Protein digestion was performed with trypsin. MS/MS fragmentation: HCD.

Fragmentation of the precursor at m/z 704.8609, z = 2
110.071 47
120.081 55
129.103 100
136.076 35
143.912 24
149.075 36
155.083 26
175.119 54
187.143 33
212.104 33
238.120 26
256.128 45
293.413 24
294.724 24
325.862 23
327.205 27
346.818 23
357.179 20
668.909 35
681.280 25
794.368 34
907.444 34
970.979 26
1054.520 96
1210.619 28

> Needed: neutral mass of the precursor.
The m/z less the proton mass (1.00728), all multiplied by 2, is 1407.707 Da.

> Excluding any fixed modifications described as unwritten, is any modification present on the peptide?
Modifications to report: none.

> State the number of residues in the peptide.
12 residues.

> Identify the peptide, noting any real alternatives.
TPGVFILFDEDR, 0.99

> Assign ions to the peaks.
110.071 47 unassigned
120.081 55 imm. F
129.103 100 unassigned
136.076 35 unassigned
143.912 24 unassigned
149.075 36 unassigned
155.083 26 internal PG
175.119 54 y(1)
187.143 33 unassigned
212.104 33 unassigned
238.120 26 b(3)-H2O
256.128 45 b(3)
293.413 24 unassigned
294.724 24 unassigned
325.862 23 unassigned
327.205 27 unassigned
346.818 23 unassigned
357.179 20 unassigned
668.909 35 unassigned
681.280 25 y(5)
794.368 34 y(6)
907.444 34 y(7)
970.979 26 unassigned
1054.520 96 y(8)
1210.619 28 y(10)

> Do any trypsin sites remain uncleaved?
No missed sites.

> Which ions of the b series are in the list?
b3.

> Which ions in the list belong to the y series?
y1, y5, y6, y7, y8 and y10.

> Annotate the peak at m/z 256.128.
It is b(3) at m/z 256.128: the first 3 residues (TPG), charge 1+.